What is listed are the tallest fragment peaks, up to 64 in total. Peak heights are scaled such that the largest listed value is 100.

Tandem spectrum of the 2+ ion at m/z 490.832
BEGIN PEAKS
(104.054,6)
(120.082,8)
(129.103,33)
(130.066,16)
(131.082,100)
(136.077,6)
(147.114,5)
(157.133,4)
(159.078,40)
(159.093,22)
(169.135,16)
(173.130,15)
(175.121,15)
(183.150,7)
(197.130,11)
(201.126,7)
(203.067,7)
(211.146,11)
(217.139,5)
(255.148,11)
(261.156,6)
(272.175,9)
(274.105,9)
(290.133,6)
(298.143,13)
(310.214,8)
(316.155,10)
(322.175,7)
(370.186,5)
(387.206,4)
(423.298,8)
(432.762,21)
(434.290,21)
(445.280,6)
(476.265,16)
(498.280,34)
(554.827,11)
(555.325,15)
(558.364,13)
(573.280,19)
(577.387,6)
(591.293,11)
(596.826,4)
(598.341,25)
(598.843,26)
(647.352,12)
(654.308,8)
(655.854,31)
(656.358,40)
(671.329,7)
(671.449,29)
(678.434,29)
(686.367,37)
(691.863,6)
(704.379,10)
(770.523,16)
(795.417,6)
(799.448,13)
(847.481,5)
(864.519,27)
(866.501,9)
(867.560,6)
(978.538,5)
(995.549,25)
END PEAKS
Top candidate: LPVLIALNK - very likely
Modifications: none
Elemental formula: C47H85N11O11
Explained intensity: 17%
Protein: GTPase Era (era, A0A4P6HPZ0)
Measured neutral mass: 979.649 Da
Fragment assignments:
129.10  y1-H2O
147.11  y1
183.15  a2
211.15  b2
261.16  y2
310.21  b3
423.30  b4
434.29  y8(2+)
445.28  y4
558.36  y5
671.45  y6
770.52  y7
867.56  y8

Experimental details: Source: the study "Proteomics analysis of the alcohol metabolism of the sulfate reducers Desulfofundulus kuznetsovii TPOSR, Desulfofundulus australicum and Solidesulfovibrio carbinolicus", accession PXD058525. Recorded for this sample: material: cells; genotype: wild type; treatment: electron donor: ethanol; dose: 20 mM; medium: sulfate basal medium with cobalt and vitamin B12; time: mid-exponential phase. Enzyme used for proteolysis: trypsin. Run on Orbitrap Exploris 480, fragmented with HCD.